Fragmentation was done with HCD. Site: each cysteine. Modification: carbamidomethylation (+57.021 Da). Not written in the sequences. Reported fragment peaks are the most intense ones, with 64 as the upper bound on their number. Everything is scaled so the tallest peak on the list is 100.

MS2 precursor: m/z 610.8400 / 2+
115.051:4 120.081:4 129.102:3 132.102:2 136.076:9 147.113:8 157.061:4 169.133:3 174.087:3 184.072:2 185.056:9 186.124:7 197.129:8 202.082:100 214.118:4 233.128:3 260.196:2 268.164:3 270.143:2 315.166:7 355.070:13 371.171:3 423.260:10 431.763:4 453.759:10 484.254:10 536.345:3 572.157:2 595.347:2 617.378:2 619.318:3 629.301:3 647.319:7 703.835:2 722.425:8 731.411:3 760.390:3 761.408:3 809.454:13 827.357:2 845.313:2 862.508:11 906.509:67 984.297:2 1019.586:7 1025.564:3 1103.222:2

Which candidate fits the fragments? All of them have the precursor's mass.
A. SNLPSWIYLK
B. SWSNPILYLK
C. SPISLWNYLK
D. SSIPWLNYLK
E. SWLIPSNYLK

A; SNLPSWIYLK. Looking at matched b and y ions, we get 11 for A, 4 for B, 3 for C, 3 for D and 3 for E.

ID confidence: 99%
Ions assigned: 147.113 -> y1, 260.196 -> y2, 423.260 -> y3, 536.345 -> y4, 722.425 -> y5, 809.454 -> y6, 906.509 -> y7, 453.759 -> y7++, 1019.586 -> y8, 202.082 -> b2, 315.166 -> b3, 129.102 -> y1-H2O, 184.072 -> b2-H2O, 185.056 -> b2-NH3, 174.087 -> a2, 371.171 -> internal PSW, 484.254 -> internal LPSW, 647.319 -> internal PSWIY, 136.076 -> Imm-Y